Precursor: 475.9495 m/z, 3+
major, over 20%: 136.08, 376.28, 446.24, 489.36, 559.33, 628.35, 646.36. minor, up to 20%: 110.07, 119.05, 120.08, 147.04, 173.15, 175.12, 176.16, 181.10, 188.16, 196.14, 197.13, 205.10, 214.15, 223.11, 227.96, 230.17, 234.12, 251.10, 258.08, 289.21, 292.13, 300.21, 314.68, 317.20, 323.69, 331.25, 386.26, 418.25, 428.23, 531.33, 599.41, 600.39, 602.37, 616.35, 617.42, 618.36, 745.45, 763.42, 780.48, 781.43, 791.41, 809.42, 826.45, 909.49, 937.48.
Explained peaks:
* 376.28 = y1
* 489.36 = y2
* 617.42 = y3
* 780.48 = y4
* 317.20 = b1
* 446.24 = b2
* 559.33 = b3
* 646.36 = b4
* 809.42 = b5
* 937.48 = b6
* 599.41 = y3-H2O
* 600.39 = y3-NH3
* 428.23 = b2-H2O
* 628.35 = b4-H2O
* 791.41 = b5-H2O
* 289.21 = a1
* 418.25 = a2
* 531.33 = a3
* 618.36 = a4
* 781.43 = a5
* 909.49 = a6
* 223.11 = internal SY-CO
* 251.10 = internal SY
* 292.13 = internal YQ
* 136.08 = imm(Y)
* 230.17 = intact tag
Peptide candidates:
#1 [+229.1629]-SEISYQIK[+229.1629] 99%
Monoisotopic mass: 1424.8281 Da
Mass error: -1.0 ppm
Explained intensity: 88%
Backbone bonds with an ion: 7 of 7
Protein: Apolipophorins (apolpp, Q9V496)
Protein positions: 1611-1618
Species: Drosophila melanogaster
Observed mass: 1424.827 Da
Order taken from the database: none

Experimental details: The sample was sourced from Drosophila melanogaster. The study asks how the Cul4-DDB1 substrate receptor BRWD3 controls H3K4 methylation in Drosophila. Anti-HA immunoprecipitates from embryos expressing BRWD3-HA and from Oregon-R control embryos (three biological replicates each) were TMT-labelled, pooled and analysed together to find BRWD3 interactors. Sample details: material: embryos; time: 18-24 h after egg laying; extract: anti-HA immunoprecipitation; mixed conditions: BRWD3-HA IP and Oregon-R control IP, 3 replicates each. Protease for the digest: trypsin. Acquisition details: instrument Orbitrap Fusion, fragmentation HCD.